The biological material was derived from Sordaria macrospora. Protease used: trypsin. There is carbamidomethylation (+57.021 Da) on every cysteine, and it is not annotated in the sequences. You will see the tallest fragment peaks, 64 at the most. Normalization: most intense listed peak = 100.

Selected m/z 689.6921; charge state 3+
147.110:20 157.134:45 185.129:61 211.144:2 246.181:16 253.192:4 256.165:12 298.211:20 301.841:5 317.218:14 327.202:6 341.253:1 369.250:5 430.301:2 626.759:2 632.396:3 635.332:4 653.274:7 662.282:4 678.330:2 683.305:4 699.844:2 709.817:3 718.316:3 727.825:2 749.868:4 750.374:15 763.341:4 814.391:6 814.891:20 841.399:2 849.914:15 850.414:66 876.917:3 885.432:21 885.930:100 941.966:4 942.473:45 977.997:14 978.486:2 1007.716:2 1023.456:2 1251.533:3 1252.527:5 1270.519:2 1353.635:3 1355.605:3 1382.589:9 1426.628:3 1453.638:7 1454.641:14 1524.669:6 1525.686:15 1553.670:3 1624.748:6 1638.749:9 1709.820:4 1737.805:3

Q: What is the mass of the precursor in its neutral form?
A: First m/z − 1.00728, then × 3: 2066.054 Da.

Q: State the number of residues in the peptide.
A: 19 residues long.

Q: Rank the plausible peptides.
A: LAIAAETESDRYDTTLAVK [99%]

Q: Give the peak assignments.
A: 185.13 (b2) | 157.13 (a2) | 885.43 (y16++) | 298.21 (b3) | 246.18 (y2) | 849.91 (y15++) | 317.22 (y3) | 256.17 (AIA internal) | 327.20 (AIAA internal) | 814.39 (y14++) | 369.25 (b4) | 941.97 (y17++) | 749.87 (y13++) | 876.92 (y16-NH3++) | 632.40 (y6) | 709.82 (b13-NH3++) | 430.30 (y4) | 841.40 (y15-NH3++) | 341.25 (a4)

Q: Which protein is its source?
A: Ubiquitin carboxyl-terminal hydrolase (SMACR_09023, A0A8S8ZXH7), residues 90 to 108.